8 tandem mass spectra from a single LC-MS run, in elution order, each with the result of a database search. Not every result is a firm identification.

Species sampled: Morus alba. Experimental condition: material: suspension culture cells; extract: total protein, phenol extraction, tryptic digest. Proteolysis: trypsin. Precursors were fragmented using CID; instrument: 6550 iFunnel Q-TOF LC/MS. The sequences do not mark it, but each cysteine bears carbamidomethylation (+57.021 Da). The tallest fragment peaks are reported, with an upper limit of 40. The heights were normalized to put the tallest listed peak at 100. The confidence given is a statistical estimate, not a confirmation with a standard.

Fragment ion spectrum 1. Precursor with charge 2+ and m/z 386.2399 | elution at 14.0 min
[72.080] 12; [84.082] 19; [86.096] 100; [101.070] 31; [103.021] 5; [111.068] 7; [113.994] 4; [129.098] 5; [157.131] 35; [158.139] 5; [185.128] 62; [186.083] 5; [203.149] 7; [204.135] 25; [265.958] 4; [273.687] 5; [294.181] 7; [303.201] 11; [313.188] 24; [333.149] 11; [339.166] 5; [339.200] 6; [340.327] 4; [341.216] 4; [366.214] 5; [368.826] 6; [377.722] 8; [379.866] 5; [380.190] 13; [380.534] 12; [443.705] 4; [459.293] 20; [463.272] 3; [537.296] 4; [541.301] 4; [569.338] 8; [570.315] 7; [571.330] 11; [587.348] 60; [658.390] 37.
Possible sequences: {"IAQGVVGK": "confident, 99%"}
Share of listed intensity explained: 75%
Stretches of unproven order: G4-V5, G7-K8
Marked peaks: Imm-V 72.080 | Imm-K-NH3 84.082 | Imm-L/I 86.096 | Imm-Q 101.070 | a2 157.131 | b2 185.128 | y2 204.135 | y6(2+) 294.181 | y3 303.201 | b3 313.188 | p-NH3(2+) 377.722 | y5 459.293 | y6-NH3 570.315 | y6 587.348 | y7 658.390

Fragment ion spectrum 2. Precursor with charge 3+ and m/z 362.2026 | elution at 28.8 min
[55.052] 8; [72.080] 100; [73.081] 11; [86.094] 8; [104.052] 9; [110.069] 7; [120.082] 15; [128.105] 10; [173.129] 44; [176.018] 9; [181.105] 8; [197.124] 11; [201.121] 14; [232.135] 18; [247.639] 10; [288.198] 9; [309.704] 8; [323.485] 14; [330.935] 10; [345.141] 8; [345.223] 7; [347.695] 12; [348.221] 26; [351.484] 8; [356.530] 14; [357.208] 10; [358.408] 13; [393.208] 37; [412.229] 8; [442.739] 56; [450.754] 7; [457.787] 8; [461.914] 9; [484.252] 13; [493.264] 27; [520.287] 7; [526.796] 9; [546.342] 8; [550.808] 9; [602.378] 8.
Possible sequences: {"VTVGHAPTFR": "confident, 98%"}
Share of listed intensity explained: 56%
Stretches of unproven order: P7-R10
Marked peaks: Imm-V 72.080 | Imm-H 110.069 | Imm-F 120.082 | a2 173.129 | b2 201.121 | b5(2+) 247.639 | p-NH3(3+) 356.530 | b4 357.208 | y7(2+) 393.208 | y8(2+) 442.739 | y9-H2O(2+) 484.252 | y9(2+) 493.264 | y4 520.287

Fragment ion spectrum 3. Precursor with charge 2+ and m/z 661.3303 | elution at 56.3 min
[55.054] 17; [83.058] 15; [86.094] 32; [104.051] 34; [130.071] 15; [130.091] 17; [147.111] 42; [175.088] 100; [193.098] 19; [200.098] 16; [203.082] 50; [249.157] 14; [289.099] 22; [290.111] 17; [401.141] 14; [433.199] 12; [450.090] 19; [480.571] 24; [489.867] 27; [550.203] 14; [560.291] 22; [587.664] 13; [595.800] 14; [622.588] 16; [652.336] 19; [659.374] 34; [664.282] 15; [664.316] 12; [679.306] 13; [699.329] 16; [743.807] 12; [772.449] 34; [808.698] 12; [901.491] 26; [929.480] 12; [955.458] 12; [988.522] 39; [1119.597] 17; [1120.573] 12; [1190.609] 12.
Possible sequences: {"MAMSEIQAELAK": "confident, 99%"}
Share of listed intensity explained: 54%
Stretches of unproven order: Q7-A11
Marked peaks: Imm-L/I 86.094 | Imm-M 104.051 | y1 147.111 | a2 175.088 | b2 203.082 | b5 550.203 | y10(2+) 560.291 | y11(2+) 595.800 | p-H2O(2+) 652.336 | y6 659.374 | y7 772.449 | y8 901.491 | y9 988.522 | y11 1190.609

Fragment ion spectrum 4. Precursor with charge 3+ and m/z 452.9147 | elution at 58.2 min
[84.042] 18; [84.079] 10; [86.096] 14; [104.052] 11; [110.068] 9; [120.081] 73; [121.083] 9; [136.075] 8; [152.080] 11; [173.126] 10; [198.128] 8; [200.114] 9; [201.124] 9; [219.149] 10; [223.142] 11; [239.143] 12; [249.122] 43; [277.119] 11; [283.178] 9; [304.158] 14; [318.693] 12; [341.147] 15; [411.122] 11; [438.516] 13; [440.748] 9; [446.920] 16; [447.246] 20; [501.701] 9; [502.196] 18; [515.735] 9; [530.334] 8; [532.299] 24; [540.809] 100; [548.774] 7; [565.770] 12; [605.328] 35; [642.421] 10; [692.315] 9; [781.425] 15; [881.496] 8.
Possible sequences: {"FESLVNHLIER": "confident, 99%"}
Share of listed intensity explained: 57%
Stretches of unproven order: S3-L4, N6-H7, E10-R11
Marked peaks: Imm-L/I 86.096 | Imm-H 110.068 | Imm-F 120.081 | Imm-F iso1 121.083 | internal SL-CO 173.126 | internal SL 201.124 | a2 249.122 | b2 277.119 | y2 304.158 | y7(2+) 440.748 | y4 530.334 | y9-NH3(2+) 532.299 | y9(2+) 540.809 | y10(2+) 605.328 | y6 781.425

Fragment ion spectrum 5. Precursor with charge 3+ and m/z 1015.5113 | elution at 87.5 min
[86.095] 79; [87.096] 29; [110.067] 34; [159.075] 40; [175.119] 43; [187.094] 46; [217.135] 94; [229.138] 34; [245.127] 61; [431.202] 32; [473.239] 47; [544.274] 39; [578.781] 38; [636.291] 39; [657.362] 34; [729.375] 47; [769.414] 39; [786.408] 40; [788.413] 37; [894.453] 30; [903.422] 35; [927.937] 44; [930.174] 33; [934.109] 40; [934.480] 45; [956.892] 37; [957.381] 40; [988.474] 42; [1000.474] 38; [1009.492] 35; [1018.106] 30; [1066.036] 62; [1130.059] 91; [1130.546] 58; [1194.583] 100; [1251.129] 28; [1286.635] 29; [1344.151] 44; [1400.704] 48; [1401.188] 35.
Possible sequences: {"MILDAIEQVGGIYVVTADHGNAEDMVKR": "fairly confident, 90%"}
Share of listed intensity explained: 53%
Stretches of unproven order: M1-I2, V9-A17, H19-K27
Marked peaks: Imm-L/I 86.095 | y1 175.119 | a2 217.135 | b2 245.127 | b4 473.239 | b5 544.274 | y10(2+) 578.781 | y11(2+) 636.291 | b6 657.362 | b7 786.408 | p-H2O(3+) 1009.492 | y20(2+) 1066.036 | y21(2+) 1130.059 | y22(2+) 1194.583 | y23(2+) 1251.129 | y24(2+) 1286.635 | y25(2+) 1344.151 | y26(2+) 1400.704

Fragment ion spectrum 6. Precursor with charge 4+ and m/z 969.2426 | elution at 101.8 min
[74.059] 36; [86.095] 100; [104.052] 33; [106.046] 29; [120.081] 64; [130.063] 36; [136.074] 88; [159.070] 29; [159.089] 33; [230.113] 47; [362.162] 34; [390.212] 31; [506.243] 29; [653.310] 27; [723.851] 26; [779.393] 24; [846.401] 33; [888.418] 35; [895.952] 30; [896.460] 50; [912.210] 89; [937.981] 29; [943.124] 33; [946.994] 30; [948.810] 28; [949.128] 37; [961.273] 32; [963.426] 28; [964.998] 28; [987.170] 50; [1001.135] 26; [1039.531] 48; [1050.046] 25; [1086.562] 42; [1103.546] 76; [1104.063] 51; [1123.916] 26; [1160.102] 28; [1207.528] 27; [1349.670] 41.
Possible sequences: {"TQFQLGNGALFGASYIQSVTPHLSLGGEVFWAGQHR": "tentative, 60%", "none of these": "tentative, 40%"}
Marked peaks: a1 74.059 | Imm-L/I 86.095 | Imm-F 120.081 | Imm-Y 136.074 | Imm-W 159.089 | b2 230.113 | b8 846.401 | y16(2+) 895.952 | y16(2+) iso1 896.460 | y17-NH3(2+) 937.981 | y26(3+) 948.810 | p-NH3(4+) 964.998 | y19(2+) 1039.531 | y20(2+) 1103.546 | y32(3+) 1123.916 | y21(2+) 1160.102

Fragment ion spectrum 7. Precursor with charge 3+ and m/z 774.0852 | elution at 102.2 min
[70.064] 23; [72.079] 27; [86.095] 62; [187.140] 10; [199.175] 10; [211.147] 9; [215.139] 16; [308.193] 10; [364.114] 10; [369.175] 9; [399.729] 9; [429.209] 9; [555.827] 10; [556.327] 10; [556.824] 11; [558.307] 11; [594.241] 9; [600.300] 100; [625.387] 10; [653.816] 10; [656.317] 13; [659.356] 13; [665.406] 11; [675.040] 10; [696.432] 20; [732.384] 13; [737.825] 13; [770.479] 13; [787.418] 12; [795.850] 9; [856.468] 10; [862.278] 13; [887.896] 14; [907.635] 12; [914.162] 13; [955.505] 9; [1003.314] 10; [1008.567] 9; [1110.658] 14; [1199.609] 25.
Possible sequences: {"VALDLLAPSAGLPPIGAIEEMDK": "tentative, 60%", "none of these": "tentative, 40%"}
Marked peaks: Imm-P 70.064 | Imm-V 72.079 | Imm-L/I 86.095 | internal LPP 308.193 | y11(2+) 600.300 | b6 625.387 | b7 696.432 | b11 1008.567 | y11 1199.609

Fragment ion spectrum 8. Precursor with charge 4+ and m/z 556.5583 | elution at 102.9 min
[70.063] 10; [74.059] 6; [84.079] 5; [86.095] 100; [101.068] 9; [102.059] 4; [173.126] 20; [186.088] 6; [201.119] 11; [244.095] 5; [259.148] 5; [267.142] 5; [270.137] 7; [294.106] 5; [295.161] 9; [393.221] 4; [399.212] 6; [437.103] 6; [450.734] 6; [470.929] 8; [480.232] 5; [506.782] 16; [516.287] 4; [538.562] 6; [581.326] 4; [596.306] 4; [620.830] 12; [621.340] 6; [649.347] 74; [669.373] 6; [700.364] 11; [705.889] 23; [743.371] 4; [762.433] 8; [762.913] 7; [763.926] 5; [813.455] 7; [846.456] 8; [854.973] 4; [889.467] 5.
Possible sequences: {"SLQSVGQIIGEVLRPLDNER": "fairly confident, 90%"}
Share of listed intensity explained: 62%
Stretches of unproven order: S1-V5, G6-Q7, G10-V12, L13-R14, P15-R20
Marked peaks: Imm-P 70.063 | Imm-L/I 86.095 | internal GQ 186.088 | internal NE 244.095 | y12(3+) 470.929 | y8(2+) 506.782 | y11(2+) 649.347 | b7 700.364 | y12(2+) 705.889 | y6 743.371 | y13(2+) 762.433 | b8 813.455 | y15-NH3(2+) 846.456 | y15(2+) 854.973